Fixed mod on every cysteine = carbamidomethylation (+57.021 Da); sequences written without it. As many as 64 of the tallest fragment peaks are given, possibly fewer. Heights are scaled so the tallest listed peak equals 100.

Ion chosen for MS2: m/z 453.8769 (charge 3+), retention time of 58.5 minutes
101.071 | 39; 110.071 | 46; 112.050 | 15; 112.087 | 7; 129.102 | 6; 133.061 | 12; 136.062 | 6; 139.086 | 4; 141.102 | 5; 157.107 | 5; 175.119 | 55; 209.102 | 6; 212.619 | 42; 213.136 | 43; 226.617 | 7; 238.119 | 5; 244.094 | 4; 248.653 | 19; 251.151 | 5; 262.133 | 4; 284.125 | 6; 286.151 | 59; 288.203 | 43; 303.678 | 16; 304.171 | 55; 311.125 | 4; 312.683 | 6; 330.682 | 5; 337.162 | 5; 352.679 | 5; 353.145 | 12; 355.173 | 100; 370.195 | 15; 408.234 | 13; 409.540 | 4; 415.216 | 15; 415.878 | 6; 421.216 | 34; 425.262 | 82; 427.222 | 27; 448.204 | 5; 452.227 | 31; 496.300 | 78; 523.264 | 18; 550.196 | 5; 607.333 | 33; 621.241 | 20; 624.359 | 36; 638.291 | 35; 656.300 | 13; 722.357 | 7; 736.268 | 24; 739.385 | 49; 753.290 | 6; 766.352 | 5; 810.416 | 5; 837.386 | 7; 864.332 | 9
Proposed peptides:
#1 RES[+79.9663]PADQAHIR [0.99]
Chemical formula: C52H87N20O21P; Share of listed intensity explained: 84%; Cleavages seen: 8 of 10; From protein: Apical junction molecule ajm-1 (ajm-1, A0A1C3NSL9); Taxon: Caenorhabditis elegans; Neutral mass: 1358.609 Da; Stretches of unproven order: R1-E2, S3-P4
Peaks accounted for:
101.071 | 39 Imm-Q; 110.071 | 46 Imm-H; 112.050 | 15 ?; 112.087 | 7 Imm-R-NH3; 129.102 | 6 ?; 133.061 | 12 ?; 136.062 | 6 ?; 139.086 | 4 ?; 141.102 | 5 ?; 157.107 | 5 y1-H2O; 175.119 | 55 y1; 209.102 | 6 AH internal; 212.619 | 42 ?; 213.136 | 43 y3^2; 226.617 | 7 b4-H3PO4^2; 238.119 | 5 ?; 244.094 | 4 DQ internal; 248.653 | 19 y4^2; 251.151 | 5 HI internal; 262.133 | 4 b5-H3PO4^2; 284.125 | 6 PAD internal; 286.151 | 59 b2; 288.203 | 43 y2; 303.678 | 16 ?; 304.171 | 55 y5-NH3^2; 311.125 | 4 b5^2; 312.683 | 6 y5^2; 330.682 | 5 ?; 337.162 | 5 QAH internal; 352.679 | 5 ?; 353.145 | 12 ?; 355.173 | 100 b3-H3PO4; 370.195 | 15 y6^2; 408.234 | 13 y3-NH3; 409.540 | 4 ?; 415.216 | 15 ?; 415.878 | 6 ?; 421.216 | 34 parent-H3PO4^3; 425.262 | 82 y3; 427.222 | 27 ?; 448.204 | 5 parent-NH3^3; 452.227 | 31 b4-H3PO4; 496.300 | 78 y4; 523.264 | 18 b5-H3PO4; 550.196 | 5 b4; 607.333 | 33 y5-NH3; 621.241 | 20 b5; 624.359 | 36 y5; 638.291 | 35 b6-H3PO4; 656.300 | 13 ?; 722.357 | 7 y6-NH3; 736.268 | 24 b6; 739.385 | 49 y6; 753.290 | 6 ?; 766.352 | 5 b7-H3PO4; 810.416 | 5 y7; 837.386 | 7 b8-H3PO4; 864.332 | 9 b7

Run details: Species: Caenorhabditis elegans. The sample: material: whole animals, neuronal proteins labelled by TurboID; genotype: pkc-1(nj3) loss of function; pan-neuronal TurboID; time: young adult; extract: streptavidin-enriched proteins, phosphopeptides. The proteins underwent trypsin digestion. Spectra from Q Exactive HF, fragmentation method HCD.